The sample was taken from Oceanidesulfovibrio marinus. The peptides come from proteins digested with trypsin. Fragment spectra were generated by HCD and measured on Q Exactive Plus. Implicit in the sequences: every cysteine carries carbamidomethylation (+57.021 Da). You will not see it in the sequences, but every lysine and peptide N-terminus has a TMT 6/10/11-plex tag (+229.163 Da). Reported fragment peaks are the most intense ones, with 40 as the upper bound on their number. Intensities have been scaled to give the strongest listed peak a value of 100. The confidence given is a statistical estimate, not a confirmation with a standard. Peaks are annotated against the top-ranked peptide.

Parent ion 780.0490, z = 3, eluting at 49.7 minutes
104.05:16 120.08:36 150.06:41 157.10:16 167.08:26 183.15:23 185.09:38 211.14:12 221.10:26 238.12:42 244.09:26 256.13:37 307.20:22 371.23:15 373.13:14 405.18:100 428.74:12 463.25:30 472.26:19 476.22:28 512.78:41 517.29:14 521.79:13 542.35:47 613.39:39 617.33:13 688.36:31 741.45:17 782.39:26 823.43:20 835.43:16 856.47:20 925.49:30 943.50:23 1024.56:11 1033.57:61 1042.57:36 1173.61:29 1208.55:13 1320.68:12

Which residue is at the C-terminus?
Residue: methionine (M).

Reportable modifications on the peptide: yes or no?
No.

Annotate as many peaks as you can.
104.05 imm M; 120.08 imm F; 150.06 y1; 157.10 PS-CO internal; 167.08 PS-H2O internal; 185.09 PS internal; 221.10 y2; 238.12 APS-H2O internal; 244.09 QD internal; 256.13 APS internal; 373.13 NEE internal; 405.18 y4; 476.22 y5; 542.35 b4; 613.39 b5; 741.45 b6; 856.47 b7; 925.49 b8-H2O; 943.50 b8; 1024.56 b9-H2O; 1042.57 b9; 1173.61 b10; 1320.68 b11

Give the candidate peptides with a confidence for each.
ALGAAQDSVMFNEEAVAPSAM
Confidence in the match: secure, 99%
Alternatives: none